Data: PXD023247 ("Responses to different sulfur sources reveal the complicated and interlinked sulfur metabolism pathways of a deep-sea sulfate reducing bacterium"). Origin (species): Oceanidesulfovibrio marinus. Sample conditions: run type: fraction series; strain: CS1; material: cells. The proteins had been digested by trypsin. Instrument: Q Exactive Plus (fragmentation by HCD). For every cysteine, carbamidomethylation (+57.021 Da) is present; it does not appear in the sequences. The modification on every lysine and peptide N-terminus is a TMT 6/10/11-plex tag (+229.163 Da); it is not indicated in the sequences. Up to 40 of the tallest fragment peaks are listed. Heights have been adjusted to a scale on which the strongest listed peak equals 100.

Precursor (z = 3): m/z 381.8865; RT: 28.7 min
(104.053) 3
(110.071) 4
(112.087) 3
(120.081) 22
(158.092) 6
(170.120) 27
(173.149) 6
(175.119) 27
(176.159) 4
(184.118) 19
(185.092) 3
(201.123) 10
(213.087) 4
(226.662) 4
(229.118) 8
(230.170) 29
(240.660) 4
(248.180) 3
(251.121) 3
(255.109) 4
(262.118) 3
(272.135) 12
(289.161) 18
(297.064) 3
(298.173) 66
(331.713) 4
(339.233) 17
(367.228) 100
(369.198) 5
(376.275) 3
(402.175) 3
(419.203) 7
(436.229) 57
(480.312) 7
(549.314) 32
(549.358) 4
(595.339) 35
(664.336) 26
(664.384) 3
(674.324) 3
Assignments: y1 +R 175.119 | y2 +N 289.161 | y3 +F 436.229 | y4 +I 549.314 | y5 +D 664.336 | b1 +H 367.228 | b1^2+ 184.118 | b2 +L 480.312 | b2^2+ 240.660 | b3 +D 595.339 | b3^2+ 298.173 | y1-NH3 158.092 | y2-NH3 272.135 | y3-NH3 419.203 | a1 339.233 | internal LD-CO 201.123 | internal LD 229.118 | internal FN 262.118 | Imm-H 110.071 | Imm-R-NH3 112.087 | Imm-F 120.081 | cleaved tag 230.170
Hits:
1. HLDIFNR (prob. 0.99)
Modified residues: only the fixed ones
Molecular formula: C49[13C]4H83N14[15N]O13
Calculated monoisotopic mass: 1142.6399 Da
Share of listed intensity explained: 85%
Cleavages seen: 6 of 6
Protein's organism: Oceanidesulfovibrio marinus
Neutral mass: 1142.638 Da